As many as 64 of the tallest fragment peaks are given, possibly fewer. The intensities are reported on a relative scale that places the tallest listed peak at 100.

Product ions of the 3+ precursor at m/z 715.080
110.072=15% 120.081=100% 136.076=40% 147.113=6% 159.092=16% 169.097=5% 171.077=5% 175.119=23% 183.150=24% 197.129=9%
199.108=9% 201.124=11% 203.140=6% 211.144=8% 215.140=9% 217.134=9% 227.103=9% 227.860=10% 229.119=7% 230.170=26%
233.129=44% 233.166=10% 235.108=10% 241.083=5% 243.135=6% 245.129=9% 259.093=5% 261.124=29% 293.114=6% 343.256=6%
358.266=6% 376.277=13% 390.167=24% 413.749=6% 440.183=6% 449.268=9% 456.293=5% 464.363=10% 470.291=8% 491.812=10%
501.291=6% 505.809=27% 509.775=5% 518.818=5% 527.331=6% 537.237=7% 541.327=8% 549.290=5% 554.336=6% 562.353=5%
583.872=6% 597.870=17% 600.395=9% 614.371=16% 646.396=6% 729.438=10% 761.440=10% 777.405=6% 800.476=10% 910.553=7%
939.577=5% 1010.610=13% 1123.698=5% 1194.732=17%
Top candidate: K(tmt)LEEPIALAPIPYEFIA
Posterior probability: 80%
Other candidates: (tmt)-KLEEPIALAPIPYEFIA (10%)
Too few site-determining ions to place the modification firmly.
Source protein: Large ribosomal subunit protein eL21 (RpL21, Q9V9M7)
Residues: 143-159
Organism: Drosophila melanogaster
Neutral mass: 2142.218 Da
Matched peaks under the best match: 120.081 F immonium; 136.076 Y immonium; 505.809 b7^2+; 230.170 intact tag; 390.167 internal-PYE; 597.870 b9^2+; 1194.732 b9; 1010.610 b7; 729.438 b4; 600.395 b3; 470.291 b6^2+; 537.237 internal-PYEF; 203.140 y2; 413.749 b5^2+; 646.396 b10^2+; 440.183 internal-YEF; 1123.698 b8; 562.353 b8^2+; 939.577 b6

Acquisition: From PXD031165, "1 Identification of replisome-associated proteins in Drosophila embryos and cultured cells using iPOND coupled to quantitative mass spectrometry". Source species: Drosophila melanogaster. Sample conditions: extract: iPOND streptavidin pull-down of EdU-labelled nascent chromatin; multiplexed conditions: EdU pulse and thymidine chase replicates. The protein sample was treated with trypsin for digestion. Fragment ions were generated by HCD.